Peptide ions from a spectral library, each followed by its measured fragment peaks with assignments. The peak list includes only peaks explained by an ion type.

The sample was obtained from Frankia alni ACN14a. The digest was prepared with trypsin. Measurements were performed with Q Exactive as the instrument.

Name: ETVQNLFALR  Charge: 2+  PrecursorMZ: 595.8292
84.045(12) immonium E-H2O
86.097(60) immonium L/I
101.071(20) immonium Q
102.055(11) a1
120.081(28) immonium F
173.129(17) int TV-CO
175.119(58) y1
201.123(11) int TV
203.103(21) a2
213.087(55) b2-H2O
228.135(25) int VQ
231.097(25) b2
243.109(11) int QN
288.203(19) y2
312.156(26) b3-H2O
359.241(46) y3
506.309(73) y4
619.394(37) y5
667.345(10) b6-H2O
733.436(100) y6
844.470(38) y7-NH3
861.495(88) y7
960.562(32) y8
Probability correct: 0.99

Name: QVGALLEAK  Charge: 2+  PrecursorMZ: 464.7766
72.082(39) immonium V
84.045(11) immonium E-H2O
84.081(20) immonium K-NH3
86.097(100) immonium L/I
101.072(21) a1
102.055(11) immonium E
129.066(12) int GA
129.103(42) y1-H2O
130.087(14) y1-NH3
147.113(32) y1
200.140(59) a2
201.124(16) y2-NH3
210.124(15) b2-H2O
211.108(19) b2-NH3
218.150(61) y2
242.150(15) int GAL
268.129(15) b3-NH3
329.182(18) y3-H2O
339.166(23) b4-NH3
347.193(17) y3
451.267(15) b5-H2O
455.771(51) p-H2O++
460.279(37) y4
564.352(11) b6-H2O
573.360(36) y5
693.395(16) b7-H2O
701.420(50) y7
Probability correct: 0.99

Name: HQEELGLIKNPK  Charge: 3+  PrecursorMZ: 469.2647
102.056(12) immonium E
110.072(100) immonium H
129.102(79) y1-H2O
130.086(11) y1-NH3
147.113(24) y1
226.154(22) y2-H2O
242.185(15) int IK
244.166(54) y2
249.097(12) b2-NH3
266.125(37) b2
300.197(20) y5++
341.183(11) y3-NH3
356.231(13) int IKN
358.208(42) y3
377.157(11) b3-H2O
385.249(22) y7++
387.151(9) int QEE
395.167(23) b3
441.791(10) y8++
486.303(57) y4
524.210(95) b4
581.818(11) b10++
599.388(60) y5
626.357(11) y11-NH3++
637.296(10) b5
694.313(73) b6
769.493(39) y7
779.408(11) a7
807.400(28) b7
Probability correct: 0.99

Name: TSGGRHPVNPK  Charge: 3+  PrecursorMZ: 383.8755
84.081(31) immonium K-NH3
110.072(42) immonium H
129.102(37) y1-H2O
147.113(22) y1
161.092(63) a2
189.088(21) b2
226.155(30) y2-H2O
244.166(99) y2
277.669(38) y5++
311.171(23) int PVN
341.183(17) y3-NH3
350.195(14) y10+++
408.210(15) int GGRH
481.271(75) y9++
516.274(20) y10-NH3++
524.786(100) y10++
554.330(25) y5
596.292(18) b6
Probability correct: 0.99

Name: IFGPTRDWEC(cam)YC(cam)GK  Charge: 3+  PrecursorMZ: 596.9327
129.103(24) y1-H2O
130.087(11) y1-NH3
136.076(11) immonium Y
147.113(21) y1
186.124(8) y2-H2O
204.134(25) y2
233.165(60) a2
261.160(11) b2
364.165(24) y3
527.238(11) y4
687.256(13) y5
736.304(15) y11++
756.304(11) y12-NH3++
764.820(100) y12++
1002.396(10) y7
Probability correct: 0.99

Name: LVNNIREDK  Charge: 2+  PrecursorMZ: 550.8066
84.081(9) immonium K-NH3
86.097(51) immonium L/I
129.102(9) y1-H2O
130.086(9) y1-NH3
147.113(12) y1
185.165(100) a2
213.160(22) b2
262.140(10) y2
436.218(6) y7-NH3++
444.730(23) y7++
494.264(19) y8++
529.270(18) y4-H2O
542.288(15) p-NH3++
547.285(7) y4
660.369(6) y5
774.409(15) y6
871.425(14) y7-NH3
888.453(71) y7
987.522(10) y8
Probability correct: 0.99